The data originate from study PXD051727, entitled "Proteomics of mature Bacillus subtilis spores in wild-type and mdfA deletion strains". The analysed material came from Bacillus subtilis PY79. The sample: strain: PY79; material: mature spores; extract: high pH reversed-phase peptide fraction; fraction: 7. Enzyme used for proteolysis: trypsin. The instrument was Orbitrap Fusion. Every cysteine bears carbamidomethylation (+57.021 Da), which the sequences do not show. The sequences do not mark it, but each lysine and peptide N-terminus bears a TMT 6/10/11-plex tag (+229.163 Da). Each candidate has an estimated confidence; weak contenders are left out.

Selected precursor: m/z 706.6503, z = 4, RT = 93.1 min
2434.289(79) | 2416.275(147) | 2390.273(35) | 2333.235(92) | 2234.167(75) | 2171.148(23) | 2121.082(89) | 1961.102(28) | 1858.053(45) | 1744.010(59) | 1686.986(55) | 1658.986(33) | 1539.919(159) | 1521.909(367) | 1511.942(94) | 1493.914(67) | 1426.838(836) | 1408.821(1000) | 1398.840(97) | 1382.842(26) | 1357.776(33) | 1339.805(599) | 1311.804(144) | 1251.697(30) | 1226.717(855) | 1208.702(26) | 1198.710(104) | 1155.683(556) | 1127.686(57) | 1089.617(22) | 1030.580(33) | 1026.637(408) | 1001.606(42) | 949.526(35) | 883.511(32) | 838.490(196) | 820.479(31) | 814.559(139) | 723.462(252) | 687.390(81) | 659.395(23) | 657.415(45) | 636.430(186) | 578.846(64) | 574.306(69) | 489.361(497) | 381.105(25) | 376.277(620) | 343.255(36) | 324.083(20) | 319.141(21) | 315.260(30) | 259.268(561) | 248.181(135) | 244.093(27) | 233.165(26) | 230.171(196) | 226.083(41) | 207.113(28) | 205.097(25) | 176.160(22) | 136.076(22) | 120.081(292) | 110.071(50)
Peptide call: LKNPDEALSLFGNQDSFLK (confidence 0.99)
Modifications: only the fixed ones; Chemical formula: C120[13C]12H210N27[15N]3O37; Calculated monoisotopic mass: 2822.5787 Da; Mass error: -2.3 ppm; Bond coverage: 16 of 18; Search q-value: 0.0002; Protein: PhoH-like protein (phoH, P46343); Position in protein: 12-30; Residues the ladder does not order: K2-N3, P4-D5
Marked peaks: 120.081 imm. F, 205.097 int FG, 230.171 tag ion, 244.093 int QD, 315.260 a1, 319.141 int FGN, 343.255 b1, 376.277 y1, 489.361 y2, 636.430 y3, 723.462 y4, 814.559 b3, 820.479 y5-H2O, 838.490 y5, 949.526 y6-NH3, 1026.637 b5, 1127.686 a6, 1155.683 b6, 1208.702 b7-H2O, 1226.717 b7, 1311.804 a8, 1339.805 b8, 1398.840 a9, 1408.821 b9-H2O, 1426.838 b9, 1521.909 b10-H2O, 1539.919 b10, 1658.986 a11, 1686.986 b11, 1744.010 b12, 1858.053 b13, 2171.148 b16-NH3